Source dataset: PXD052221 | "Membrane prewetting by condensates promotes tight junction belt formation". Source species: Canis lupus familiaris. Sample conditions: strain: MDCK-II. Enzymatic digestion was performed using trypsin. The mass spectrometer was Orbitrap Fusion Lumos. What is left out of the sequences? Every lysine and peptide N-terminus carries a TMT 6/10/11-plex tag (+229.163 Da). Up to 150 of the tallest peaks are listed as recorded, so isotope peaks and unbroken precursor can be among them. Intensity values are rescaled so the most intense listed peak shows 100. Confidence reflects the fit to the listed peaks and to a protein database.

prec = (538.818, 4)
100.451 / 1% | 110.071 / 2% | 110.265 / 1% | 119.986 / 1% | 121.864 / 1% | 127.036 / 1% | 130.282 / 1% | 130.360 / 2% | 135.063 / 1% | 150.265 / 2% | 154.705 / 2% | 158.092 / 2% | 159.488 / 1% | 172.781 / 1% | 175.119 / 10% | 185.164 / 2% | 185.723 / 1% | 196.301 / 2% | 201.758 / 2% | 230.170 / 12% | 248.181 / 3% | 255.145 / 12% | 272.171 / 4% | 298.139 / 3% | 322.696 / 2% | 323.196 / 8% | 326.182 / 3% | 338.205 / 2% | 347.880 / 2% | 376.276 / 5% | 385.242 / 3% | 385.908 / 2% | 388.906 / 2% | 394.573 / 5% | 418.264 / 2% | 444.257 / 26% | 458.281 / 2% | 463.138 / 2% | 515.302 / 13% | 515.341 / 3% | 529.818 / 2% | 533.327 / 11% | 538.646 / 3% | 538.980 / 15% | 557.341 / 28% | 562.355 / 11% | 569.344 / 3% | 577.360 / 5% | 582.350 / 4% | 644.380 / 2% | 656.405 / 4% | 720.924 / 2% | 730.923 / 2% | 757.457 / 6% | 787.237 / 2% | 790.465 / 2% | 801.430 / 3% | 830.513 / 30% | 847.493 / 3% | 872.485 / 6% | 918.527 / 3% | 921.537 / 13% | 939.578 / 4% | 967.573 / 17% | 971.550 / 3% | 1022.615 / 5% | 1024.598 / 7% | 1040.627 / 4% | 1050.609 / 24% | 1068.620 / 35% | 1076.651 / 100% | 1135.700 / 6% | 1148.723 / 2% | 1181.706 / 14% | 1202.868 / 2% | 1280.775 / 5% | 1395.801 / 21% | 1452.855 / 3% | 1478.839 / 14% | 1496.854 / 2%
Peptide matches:
1) KQDHTIVDTVLTAPR (99%)
Molecular formula: C89[13C]8H164N24[15N]2O28
Explained intensity: 53%
Cleavages seen: 11 of 14
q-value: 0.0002
Species: Canis lupus
Order taken from the database: K1-D3, T12-A13
Matched peaks: 110.07: H immonium; 158.09: y1-NH3; 175.12: y1; 230.17: whole tag; 255.15: y2-NH3; 272.17: y2; 323.20: b4+++; 326.18: y3-NH3; 385.24: internal-VLTA; 394.57: b6+++; 444.26: y4; 557.34: y5; 582.35: b6-H2O++; 656.41: y6; 757.46: y7; 830.51: b3; 872.49: y8; 939.58: a4; 967.57: b4; 971.55: y9; 1040.63: a5; 1050.61: b5-H2O; 1068.62: b5; 1181.71: b6; 1280.78: b7; 1395.80: b8; 1478.84: b9-H2O; 1496.85: b9